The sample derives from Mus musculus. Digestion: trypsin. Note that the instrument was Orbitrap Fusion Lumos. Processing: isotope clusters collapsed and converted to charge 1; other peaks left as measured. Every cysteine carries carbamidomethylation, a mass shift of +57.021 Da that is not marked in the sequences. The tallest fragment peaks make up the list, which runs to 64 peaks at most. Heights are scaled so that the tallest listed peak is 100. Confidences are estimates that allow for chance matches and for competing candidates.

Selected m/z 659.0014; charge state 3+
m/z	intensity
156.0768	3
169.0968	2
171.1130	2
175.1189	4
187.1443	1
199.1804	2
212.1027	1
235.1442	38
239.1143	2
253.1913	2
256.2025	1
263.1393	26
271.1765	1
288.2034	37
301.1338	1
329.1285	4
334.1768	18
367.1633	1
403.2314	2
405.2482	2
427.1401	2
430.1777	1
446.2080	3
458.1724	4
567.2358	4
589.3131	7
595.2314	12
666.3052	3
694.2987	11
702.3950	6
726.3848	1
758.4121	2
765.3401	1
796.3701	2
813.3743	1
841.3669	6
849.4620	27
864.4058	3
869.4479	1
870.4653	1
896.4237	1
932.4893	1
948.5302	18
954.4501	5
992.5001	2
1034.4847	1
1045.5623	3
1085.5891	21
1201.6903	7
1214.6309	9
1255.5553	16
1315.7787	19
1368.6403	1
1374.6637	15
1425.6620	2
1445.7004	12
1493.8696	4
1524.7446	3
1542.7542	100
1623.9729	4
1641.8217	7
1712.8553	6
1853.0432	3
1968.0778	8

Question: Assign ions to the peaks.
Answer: 175.1189 = y1; 288.2034 = y2; 403.2314 = y3; 589.3131 = y4; 702.3950 = y5; 849.4620 = y6; 948.5302 = y7; 1085.5891 = y8; 1214.6309 = y9; 1374.6637 = y10; 1445.7004 = y11; 1542.7542 = y12; 1641.8217 = y13; 1712.8553 = y14; 263.1393 = b2; 334.1768 = b3; 271.1765 = y2-NH3; 1524.7446 = y12-H2O; 235.1442 = a2; 169.0968 = int(PA); 171.1130 = int(VA); 329.1285 = int(PAC); 427.1401 = int(CEH); 458.1724 = int(PACE); 595.2314 = int(PACEH); 694.2987 = int(PACEHV)

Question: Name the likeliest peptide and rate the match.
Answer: YVAVPACEHVFIWDLR
Match probability: 99%
Other possibilities: none

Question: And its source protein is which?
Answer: WD repeat-containing protein 3 (Wdr3, Q8BHB4), residues 38 to 53.